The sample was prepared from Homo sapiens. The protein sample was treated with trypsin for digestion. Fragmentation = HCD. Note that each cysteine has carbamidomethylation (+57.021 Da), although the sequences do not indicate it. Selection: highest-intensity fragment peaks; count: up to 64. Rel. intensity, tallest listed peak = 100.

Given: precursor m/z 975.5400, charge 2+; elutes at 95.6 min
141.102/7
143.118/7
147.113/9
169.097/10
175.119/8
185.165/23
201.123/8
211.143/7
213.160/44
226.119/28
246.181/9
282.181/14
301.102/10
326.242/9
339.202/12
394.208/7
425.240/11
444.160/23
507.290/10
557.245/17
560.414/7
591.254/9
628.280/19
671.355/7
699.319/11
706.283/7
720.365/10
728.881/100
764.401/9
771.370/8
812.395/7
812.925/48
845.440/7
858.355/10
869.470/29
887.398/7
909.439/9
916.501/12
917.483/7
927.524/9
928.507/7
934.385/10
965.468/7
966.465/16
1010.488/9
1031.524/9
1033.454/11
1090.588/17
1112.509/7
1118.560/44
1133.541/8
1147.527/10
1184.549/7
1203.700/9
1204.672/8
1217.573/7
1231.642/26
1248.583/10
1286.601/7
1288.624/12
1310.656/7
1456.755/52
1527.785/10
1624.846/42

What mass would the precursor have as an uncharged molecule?
Multiplying (m/z − 1.00728) by 2 gives a neutral mass of 1949.065 Da.

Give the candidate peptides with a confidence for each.
1. LVLPAPQISDAELQ[Deamidated]EVVK 99%

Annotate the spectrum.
{"141.102": "internal-PA-CO", "147.113": "y1+", "169.097": "internal-PA", "185.165": "a2+", "201.123": "internal-IS", "211.143": "internal-LP", "213.160": "b2+", "226.119": "internal-PQ", "246.181": "y2+", "282.181": "internal-LPA", "326.242": "b3+", "339.202": "internal-PQI", "394.208": "internal-PAPQ", "507.290": "internal-PAPQI", "671.355": "y12-H2O++", "720.365": "y13-NH3++", "728.881": "y13++", "764.401": "y14++", "812.925": "y15++", "869.470": "y16++", "916.501": "y8+", "1031.524": "y9+", "1118.560": "y10+", "1231.642": "y11+", "1456.755": "y13+", "1527.785": "y14+", "1624.846": "y15+"}